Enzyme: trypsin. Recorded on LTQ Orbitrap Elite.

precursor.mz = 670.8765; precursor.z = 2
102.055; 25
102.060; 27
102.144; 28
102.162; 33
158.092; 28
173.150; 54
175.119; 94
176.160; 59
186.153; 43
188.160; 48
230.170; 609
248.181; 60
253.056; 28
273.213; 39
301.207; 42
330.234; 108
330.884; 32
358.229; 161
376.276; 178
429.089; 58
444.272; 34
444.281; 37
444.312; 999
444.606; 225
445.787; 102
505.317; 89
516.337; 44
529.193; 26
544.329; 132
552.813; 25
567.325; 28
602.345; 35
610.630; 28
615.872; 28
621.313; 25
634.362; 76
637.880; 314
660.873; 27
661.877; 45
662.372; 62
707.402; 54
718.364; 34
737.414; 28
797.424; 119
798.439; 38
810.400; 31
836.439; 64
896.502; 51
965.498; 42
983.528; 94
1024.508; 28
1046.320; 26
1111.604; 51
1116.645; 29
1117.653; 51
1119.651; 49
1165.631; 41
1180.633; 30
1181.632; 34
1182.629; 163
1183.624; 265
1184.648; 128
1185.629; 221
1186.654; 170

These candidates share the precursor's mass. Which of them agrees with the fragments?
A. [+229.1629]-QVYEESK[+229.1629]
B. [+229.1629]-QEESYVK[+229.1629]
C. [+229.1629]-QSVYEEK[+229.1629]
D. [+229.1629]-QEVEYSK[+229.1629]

C fits best.

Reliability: high
Marked peaks:
- y1+, 376.276
- y2+, 505.317
- y3+, 634.362
- y4+, 797.424
- y5+, 896.502
- y6+, 983.528
- b1+, 358.229
- b3+, 544.329
- b4+, 707.402
- b5+, 836.439
- a1+, 330.234
- a3+, 516.337
- prec-H2O++, 661.877
- prec-NH3++, 662.372
- imm. E, 102.055
- cleaved tag, 230.170